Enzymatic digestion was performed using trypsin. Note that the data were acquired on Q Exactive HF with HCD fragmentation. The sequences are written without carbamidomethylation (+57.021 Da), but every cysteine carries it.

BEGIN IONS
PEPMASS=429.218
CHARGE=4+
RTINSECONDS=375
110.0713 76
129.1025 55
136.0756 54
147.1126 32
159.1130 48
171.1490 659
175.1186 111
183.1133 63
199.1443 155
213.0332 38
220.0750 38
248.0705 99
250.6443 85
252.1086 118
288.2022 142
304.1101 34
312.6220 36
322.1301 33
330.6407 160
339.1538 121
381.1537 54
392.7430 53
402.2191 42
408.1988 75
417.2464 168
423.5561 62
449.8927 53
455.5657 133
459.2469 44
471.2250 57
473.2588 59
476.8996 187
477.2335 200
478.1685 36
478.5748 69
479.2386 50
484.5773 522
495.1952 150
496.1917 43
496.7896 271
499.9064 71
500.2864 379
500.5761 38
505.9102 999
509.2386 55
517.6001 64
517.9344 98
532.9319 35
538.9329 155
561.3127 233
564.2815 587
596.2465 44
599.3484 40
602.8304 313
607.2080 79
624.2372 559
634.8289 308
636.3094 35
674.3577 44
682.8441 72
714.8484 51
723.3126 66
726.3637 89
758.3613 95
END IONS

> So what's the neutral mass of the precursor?
The expression (m/z − 1.00728) × 4 evaluates to 1712.843 Da.

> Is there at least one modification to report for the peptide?
Yes. Modification list: oxidation on M5.

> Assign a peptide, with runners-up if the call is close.
VVSCM[Oxidation]EHAVSAVRPR - 0.99

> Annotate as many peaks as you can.
imm. H = 110.0713, a2 = 171.1490, y1 = 175.1186, b2 = 199.1443, y7++ = 392.7430, y11+++ = 423.5561, y12+++ = 476.8996, y12+++ M+1 = 477.2335, y9++ = 496.7896, y13+++ = 505.9102, y14+++ = 538.9329, y10++ = 561.3127, y11-CH4SO++ = 602.8304, y11++ = 634.8289, y12-CH4SO++ = 682.8441, y12++ = 714.8484, y13-CH4SO++ = 726.3637, y13++ = 758.3613
Likely interfering peptide: NHENEVM[Oxidation]ELR (3+, m/z 429.53): b2 = 252.1086, y2 = 288.2022, b3 = 381.1537, y3 = 417.2464, b4 = 495.1952, y4 = 564.2815, b5 = 624.2372